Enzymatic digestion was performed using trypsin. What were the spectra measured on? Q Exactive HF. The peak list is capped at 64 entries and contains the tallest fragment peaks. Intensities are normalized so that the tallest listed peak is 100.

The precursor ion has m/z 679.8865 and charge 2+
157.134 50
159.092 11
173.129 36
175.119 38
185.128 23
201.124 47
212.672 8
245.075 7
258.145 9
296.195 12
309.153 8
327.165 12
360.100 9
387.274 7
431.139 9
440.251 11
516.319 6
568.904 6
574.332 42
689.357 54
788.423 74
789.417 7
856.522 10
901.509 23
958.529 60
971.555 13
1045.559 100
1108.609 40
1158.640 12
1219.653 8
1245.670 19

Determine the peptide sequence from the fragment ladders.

Since the precursor at m/z 679.8865 has charge 2+, its neutral mass is 1357.758 Da.

Reading from the C-terminal end, the y series starts at water plus a proton (19.018):
y1 175.119: +156.101 = R
y(n) 574.332: +399.213 = a stretch of undetermined residues
y(n) 689.357: +115.025 = D
y(n) 788.423: +99.066 = V
y(n) 901.509: +113.086 = L/I
y(n) 958.529: +57.020 = G
y(n) 1045.559: +87.030 = S
y(n) 1158.640: +113.081 = L/I
y(n) 1245.670: +87.030 = S
Delta (MH+ - last y): 113.10 = L/I

These singly charged ions give only part of the sequence: LSLSGLVD[gap 399.213]R. I and L are not distinguished.

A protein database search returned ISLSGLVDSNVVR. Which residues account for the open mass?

399.213: SNVV, 399.212 by calculation
Peptide mass: 1357.757 Da (calculated).

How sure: 99%
Ion assignments: {"173.129": "a2+", "175.119": "y1+", "201.124": "b2+", "258.145": "internal LSG", "296.195": "b3-H2O+", "440.251": "b5-H2O+", "574.332": "y5+", "689.357": "y6+", "788.423": "y7+", "901.509": "y8+", "958.529": "y9+", "1045.559": "y10+", "1158.640": "y11+", "1245.670": "y12+"}
Likely interfering peptide: IADEDAWQHDVQIELVR, 3+, precursor 679.67. Ions: b2+ 185.128, y3+ 387.274, y7+ 856.522, y8+ 971.555, y9+ 1108.609